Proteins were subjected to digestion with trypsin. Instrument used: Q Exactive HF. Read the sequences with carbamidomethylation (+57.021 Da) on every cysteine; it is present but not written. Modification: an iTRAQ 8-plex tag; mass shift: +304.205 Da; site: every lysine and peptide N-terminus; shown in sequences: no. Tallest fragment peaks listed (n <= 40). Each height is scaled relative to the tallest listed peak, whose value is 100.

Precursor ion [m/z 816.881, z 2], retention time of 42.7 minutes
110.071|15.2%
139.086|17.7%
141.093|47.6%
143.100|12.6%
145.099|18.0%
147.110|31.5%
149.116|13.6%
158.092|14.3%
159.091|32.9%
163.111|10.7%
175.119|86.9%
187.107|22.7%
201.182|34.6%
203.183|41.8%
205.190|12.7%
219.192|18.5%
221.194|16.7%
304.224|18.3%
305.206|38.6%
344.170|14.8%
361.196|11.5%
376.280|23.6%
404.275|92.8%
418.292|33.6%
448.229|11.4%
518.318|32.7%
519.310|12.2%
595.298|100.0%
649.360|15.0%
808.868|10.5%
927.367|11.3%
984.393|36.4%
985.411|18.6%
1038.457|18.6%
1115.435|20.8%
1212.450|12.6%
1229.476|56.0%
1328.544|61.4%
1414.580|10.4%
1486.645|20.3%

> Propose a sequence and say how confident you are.
1. VNMGGCDFSWR, 99%

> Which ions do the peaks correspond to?
175.119: y1
361.196: y2
448.229: y3
595.298: y4
927.367: y7
984.393: y8
1115.435: y9
1229.476: y10
404.275: b1
518.318: b2
649.360: b3
1038.457: b7
158.092: y1-NH3
344.170: y2-NH3
1212.450: y10-NH3
376.280: a1
159.091: Imm-W

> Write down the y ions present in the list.
y1, y2, y3, y4, y7, y8, y9 and y10.

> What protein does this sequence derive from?
Glucosylceramidase (C7M84_005259, A0A423TIA5), residues 147 to 157 (shared; other genes: 1).

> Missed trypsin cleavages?
No site was missed.

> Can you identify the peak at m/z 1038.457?
Peak m/z 1038.457 -> b7: the first 7 residues (VNMGGCD), charge 1+.